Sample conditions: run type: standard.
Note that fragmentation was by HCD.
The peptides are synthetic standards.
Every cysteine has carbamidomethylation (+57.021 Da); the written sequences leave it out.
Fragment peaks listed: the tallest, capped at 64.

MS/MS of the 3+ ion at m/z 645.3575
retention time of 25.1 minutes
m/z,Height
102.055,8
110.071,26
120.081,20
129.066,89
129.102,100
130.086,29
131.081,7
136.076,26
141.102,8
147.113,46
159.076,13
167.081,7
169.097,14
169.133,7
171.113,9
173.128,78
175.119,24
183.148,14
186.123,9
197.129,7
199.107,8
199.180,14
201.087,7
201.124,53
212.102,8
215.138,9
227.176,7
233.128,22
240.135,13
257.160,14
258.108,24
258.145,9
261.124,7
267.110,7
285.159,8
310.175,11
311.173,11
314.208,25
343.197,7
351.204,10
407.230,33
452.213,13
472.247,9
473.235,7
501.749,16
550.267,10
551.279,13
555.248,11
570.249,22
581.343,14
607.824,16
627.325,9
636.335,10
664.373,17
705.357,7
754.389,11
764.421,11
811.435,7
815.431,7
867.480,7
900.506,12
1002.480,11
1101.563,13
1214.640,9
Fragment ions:
147.113 y1
310.175 y2
407.230 y3
636.335 y11^2+
754.389 y13^2+
867.480 y15^2+
201.124 b2
314.208 b3
764.421 b14^2+
129.102 y1-H2O
130.086 y1-NH3
627.325 y11-H2O^2+
173.128 a2
311.173 int. VNP
102.055 immonium E
110.071 immonium H
136.076 immonium Y
Peptide call: SLLIVHERTHAGVNPYK (strong)
Modified residues: none
Formula: C87H140N26O24
Theoretical neutral mass: 1933.0534 Da
Mass error: -1.4 ppm
Explained intensity: 45%
Bonds covered: 7 of 16
Order not shown by the fragments: S1-L2, V5-H6, E7-N14